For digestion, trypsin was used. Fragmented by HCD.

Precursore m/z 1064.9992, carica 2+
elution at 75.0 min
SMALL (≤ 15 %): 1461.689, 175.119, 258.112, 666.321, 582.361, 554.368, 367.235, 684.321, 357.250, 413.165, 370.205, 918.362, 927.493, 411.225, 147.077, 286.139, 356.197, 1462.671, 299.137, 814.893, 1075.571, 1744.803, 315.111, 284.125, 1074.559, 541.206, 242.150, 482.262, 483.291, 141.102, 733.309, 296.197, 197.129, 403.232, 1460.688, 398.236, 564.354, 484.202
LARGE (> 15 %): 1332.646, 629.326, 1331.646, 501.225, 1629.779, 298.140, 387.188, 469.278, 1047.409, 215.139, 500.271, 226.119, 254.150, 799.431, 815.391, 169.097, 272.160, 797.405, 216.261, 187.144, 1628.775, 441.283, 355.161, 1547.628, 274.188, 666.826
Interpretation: GALGVAIPGC[+57.0215]PETFEEPQEQ, probability 90%
Formula: C92H141N23O33S; Error: +2.6 ppm; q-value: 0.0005; Measured neutral mass: 2127.984 Da; Termini: one end was not made by the enzyme; Residues whose order the peaks leave open: G1-L3, G4-V5, P8-E16, P17-E19
Ion assignments:
m/z 147.077: y1
m/z 501.225: y4
m/z 1547.628: y13
m/z 242.150: b3
m/z 398.236: b5
m/z 469.278: b6
m/z 582.361: b7
m/z 1628.775: b16
m/z 258.112: y2-H2O
m/z 484.202: y4-NH3
m/z 564.354: b7-H2O
m/z 441.283: a6
m/z 554.368: a7